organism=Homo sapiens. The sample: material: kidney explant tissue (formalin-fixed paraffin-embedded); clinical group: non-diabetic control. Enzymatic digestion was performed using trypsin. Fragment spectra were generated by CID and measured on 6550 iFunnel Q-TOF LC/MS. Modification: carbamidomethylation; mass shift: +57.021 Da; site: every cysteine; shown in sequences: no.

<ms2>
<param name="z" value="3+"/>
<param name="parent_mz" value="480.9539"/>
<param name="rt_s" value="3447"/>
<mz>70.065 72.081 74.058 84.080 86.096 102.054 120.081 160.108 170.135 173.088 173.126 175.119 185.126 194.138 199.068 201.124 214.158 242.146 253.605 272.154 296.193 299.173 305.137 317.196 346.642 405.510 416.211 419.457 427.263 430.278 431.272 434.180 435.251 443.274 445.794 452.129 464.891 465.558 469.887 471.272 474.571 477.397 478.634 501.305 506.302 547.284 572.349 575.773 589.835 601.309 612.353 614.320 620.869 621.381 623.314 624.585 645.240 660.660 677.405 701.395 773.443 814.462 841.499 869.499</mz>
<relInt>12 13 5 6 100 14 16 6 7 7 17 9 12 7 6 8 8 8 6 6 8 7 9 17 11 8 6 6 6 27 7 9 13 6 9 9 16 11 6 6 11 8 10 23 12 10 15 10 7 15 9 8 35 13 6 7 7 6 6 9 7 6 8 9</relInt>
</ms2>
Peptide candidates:
* SLLNKAIEAALAAR	secure, 99%
Modified residues: none; Protein match: Delta-1-pyrroline-5-carboxylate dehydrogenase, mitochondrial (ALDH4A1, P30038); Position in protein: 100-113; Observed mass: 1439.840 Da; Order taken from the database: L3-A6
Fragment assignments:
  84.080 Imm-K-17
  86.096 Imm-L/I
  102.054 Imm-E
  173.126 a2
  175.119 y1
  185.126 int(AI)
  201.124 b2
  296.193 b3-18
  317.196 y3
  427.263 int(LNKA)
  430.278 y4
  435.251 b8^2+
  501.305 y5
  506.302 b10^2+
  572.349 y6
  589.835 b12-17^2+
  612.353 y12-17^2+
  620.869 y12^2+
  677.405 y13^2+
  701.395 y7
  814.462 y8
  869.499 b8